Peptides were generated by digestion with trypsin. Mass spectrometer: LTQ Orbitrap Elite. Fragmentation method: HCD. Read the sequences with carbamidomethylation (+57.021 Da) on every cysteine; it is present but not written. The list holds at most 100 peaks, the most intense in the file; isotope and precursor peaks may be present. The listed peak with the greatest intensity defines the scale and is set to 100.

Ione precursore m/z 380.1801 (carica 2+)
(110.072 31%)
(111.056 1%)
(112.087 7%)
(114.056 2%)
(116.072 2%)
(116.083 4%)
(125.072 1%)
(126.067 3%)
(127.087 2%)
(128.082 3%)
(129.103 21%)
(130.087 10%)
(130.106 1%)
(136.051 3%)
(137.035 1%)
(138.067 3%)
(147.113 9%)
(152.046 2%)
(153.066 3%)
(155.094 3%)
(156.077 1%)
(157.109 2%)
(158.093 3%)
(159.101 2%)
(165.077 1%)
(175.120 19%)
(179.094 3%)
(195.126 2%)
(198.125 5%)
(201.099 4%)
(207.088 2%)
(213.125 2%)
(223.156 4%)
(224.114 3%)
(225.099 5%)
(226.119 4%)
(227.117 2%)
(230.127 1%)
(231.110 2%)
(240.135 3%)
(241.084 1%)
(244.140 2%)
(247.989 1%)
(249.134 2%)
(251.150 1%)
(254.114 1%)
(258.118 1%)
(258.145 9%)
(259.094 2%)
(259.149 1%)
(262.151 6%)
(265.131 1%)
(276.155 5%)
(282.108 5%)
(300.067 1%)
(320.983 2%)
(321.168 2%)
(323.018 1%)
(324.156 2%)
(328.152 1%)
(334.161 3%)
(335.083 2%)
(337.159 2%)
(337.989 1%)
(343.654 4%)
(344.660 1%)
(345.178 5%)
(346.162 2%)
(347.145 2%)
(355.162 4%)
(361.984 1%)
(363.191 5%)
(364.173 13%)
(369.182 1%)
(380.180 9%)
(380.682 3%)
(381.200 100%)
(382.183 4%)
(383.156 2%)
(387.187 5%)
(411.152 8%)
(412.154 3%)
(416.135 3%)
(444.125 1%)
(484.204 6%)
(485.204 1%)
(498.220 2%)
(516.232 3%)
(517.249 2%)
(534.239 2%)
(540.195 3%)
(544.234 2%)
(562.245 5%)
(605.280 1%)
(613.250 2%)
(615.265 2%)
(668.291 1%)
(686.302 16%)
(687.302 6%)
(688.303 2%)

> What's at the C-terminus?
K (lysine).

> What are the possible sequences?
GPAEEEK (fairly confident)

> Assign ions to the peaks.
mz,ion
147.113,y1+
276.155,y2+
534.239,y4+
605.280,y5+
226.119,b3+
355.162,b4+
484.204,b5+
613.250,b6+
129.103,y1-H2O+
130.087,y1-NH3+
258.145,y2-H2O+
387.187,y3-H2O+
516.232,y4-H2O+
127.087,a2+
198.125,a3+
380.180,precursor++
130.106,y1-H2O+ isotope
259.149,y2-H2O+ isotope
380.682,precursor++ isotope
485.204,b5+ isotope